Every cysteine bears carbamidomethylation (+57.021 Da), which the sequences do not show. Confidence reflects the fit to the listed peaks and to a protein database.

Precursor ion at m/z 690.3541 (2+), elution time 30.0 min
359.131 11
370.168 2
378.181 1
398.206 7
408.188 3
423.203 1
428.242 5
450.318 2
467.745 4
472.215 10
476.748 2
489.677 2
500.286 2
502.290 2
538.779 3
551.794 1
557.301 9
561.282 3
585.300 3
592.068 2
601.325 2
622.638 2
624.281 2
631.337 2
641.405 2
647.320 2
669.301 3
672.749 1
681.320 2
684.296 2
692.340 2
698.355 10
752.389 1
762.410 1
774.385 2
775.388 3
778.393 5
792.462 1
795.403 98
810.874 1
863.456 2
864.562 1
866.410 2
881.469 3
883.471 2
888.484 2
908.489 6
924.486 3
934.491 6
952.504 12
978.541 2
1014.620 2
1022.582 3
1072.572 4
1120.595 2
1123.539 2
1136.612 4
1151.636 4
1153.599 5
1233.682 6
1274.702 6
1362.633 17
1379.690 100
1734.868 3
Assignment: GWDLLPHGDTIR
Certainty: 90%
Modifications: none; Chemical formula: C62H94N18O18; Monoisotopic mass: 1378.6993 Da; Matched intensity: 62%; Cleavages seen: 5 of 11; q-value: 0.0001; Taxon: Periconia digitata; Order taken from the database: G1-W2, H7-R12
Fragment matches:
698.355,y6
795.403,y7
398.206,y7²⁺
908.489,y8
1136.612,y10
359.131,b3
472.215,b4
585.300,b5
681.320,y6-NH3
502.290,y9-H2O²⁺
557.301,a5
1379.690,precursor

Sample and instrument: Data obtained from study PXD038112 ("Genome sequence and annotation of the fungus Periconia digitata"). Species of origin: Periconia digitata. Sample conditions: strain: Y3 (CNCM I-4278); material: mycelium. Proteolytic enzyme: trypsin. Instrument: timsTOF Pro.